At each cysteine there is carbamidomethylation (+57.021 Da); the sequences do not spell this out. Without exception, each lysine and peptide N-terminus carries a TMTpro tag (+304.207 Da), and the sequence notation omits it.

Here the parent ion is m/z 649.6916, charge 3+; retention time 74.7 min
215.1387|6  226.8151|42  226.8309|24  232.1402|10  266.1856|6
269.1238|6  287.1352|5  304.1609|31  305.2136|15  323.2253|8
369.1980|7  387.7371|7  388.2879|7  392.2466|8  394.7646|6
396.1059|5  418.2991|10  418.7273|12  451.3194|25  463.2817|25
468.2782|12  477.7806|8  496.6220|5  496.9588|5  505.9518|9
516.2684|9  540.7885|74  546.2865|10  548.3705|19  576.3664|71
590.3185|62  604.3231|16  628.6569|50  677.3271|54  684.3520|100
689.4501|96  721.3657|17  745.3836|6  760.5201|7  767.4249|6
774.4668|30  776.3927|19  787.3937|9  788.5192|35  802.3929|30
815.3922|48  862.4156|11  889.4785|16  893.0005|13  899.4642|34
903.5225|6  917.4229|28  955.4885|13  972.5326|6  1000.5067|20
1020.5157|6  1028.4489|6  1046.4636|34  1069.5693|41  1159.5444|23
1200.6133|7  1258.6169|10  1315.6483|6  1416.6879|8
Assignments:
mz,ion
232.1402,y2 +GR
369.1980,y3 +H
516.2684,y4 +F
802.3929,y7 +GTQ
917.4229,y8 +D
1046.4636,y9 +E
1159.5444,y10 +L
1258.6169,y11 +V
392.2466,b1 +S
463.2817,b2 +A
576.3664,b3 +L
689.4501,b4 +L
788.5192,b5 +V
1028.4489,y9-H2O
548.3705,a3
760.5201,a5
269.1238,GTQ-H2O internal
287.1352,GTQ internal
305.2136,whole tag
First choice: SALLVLEDGTQFHGR
Assignment confidence: 0.99
Mods: only the fixed ones | Chemical formula: C80[13C]7H140N22[15N]2O26 | Explained intensity: 33%

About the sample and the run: The protease used was trypsin. Note that the instrument was Orbitrap Fusion Lumos.